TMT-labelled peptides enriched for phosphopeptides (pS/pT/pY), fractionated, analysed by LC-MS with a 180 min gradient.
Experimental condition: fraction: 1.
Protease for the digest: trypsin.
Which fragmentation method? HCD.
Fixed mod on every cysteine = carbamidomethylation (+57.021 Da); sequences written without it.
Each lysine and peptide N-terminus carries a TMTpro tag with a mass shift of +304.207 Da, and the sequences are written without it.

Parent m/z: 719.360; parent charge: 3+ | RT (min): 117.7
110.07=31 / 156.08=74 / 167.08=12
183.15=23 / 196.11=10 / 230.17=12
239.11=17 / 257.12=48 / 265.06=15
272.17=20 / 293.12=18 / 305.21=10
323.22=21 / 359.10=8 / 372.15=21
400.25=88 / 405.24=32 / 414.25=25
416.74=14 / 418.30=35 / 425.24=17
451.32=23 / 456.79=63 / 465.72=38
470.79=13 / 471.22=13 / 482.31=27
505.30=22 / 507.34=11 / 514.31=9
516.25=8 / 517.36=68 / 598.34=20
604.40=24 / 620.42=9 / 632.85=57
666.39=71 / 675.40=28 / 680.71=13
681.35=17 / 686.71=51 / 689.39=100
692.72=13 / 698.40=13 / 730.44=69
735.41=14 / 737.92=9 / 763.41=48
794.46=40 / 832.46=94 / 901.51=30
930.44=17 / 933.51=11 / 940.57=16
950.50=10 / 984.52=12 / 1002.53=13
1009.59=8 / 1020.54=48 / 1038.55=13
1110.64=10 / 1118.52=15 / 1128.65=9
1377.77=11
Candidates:
  IVSGS[Phospho]PISTPS[Phospho]PSPLPR | good
Molecular formula: C83[13C]7H153N21[15N]2O33P2
Explained intensity: 35%
Marked peaks:
110.07=31 "none" / 156.08=74 "none" / 167.08=12 "none"
183.15=23 "none" / 196.11=10 "none" / 230.17=12 "none"
239.11=17 "none" / 257.12=48 "none" / 265.06=15 "none"
272.17=20 "y2" / 293.12=18 "none" / 305.21=10 "whole tag"
323.22=21 "none" / 359.10=8 "none" / 372.15=21 "none"
400.25=88 "none" / 405.24=32 "none" / 414.25=25 "none"
416.74=14 "y8-H3PO4^2" / 418.30=35 "b1" / 425.24=17 "none"
451.32=23 "none" / 456.79=63 "none" / 465.72=38 "y8^2"
470.79=13 "none" / 471.22=13 "none" / 482.31=27 "y4"
505.30=22 "none" / 507.34=11 "none" / 514.31=9 "none"
516.25=8 "y9^2" / 517.36=68 "b2" / 598.34=20 "none"
604.40=24 "b3" / 620.42=9 "none" / 632.85=57 "none"
666.39=71 "y6" / 675.40=28 "none" / 680.71=13 "none"
681.35=17 "none" / 686.71=51 "none" / 689.39=100 "none"
692.72=13 "none" / 698.40=13 "none" / 730.44=69 "b5-H3PO4"
735.41=14 "y7-H3PO4" / 737.92=9 "none" / 763.41=48 "none"
794.46=40 "none" / 832.46=94 "y8-H3PO4" / 901.51=30 "none"
930.44=17 "y8" / 933.51=11 "y9-H3PO4" / 940.57=16 "b7-H3PO4"
950.50=10 "none" / 984.52=12 "none" / 1002.53=13 "none"
1009.59=8 "none" / 1020.54=48 "b7-H2O" / 1038.55=13 "b7"
1110.64=10 "none" / 1118.52=15 "y10" / 1128.65=9 "b9-H3PO4"
1377.77=11 "none"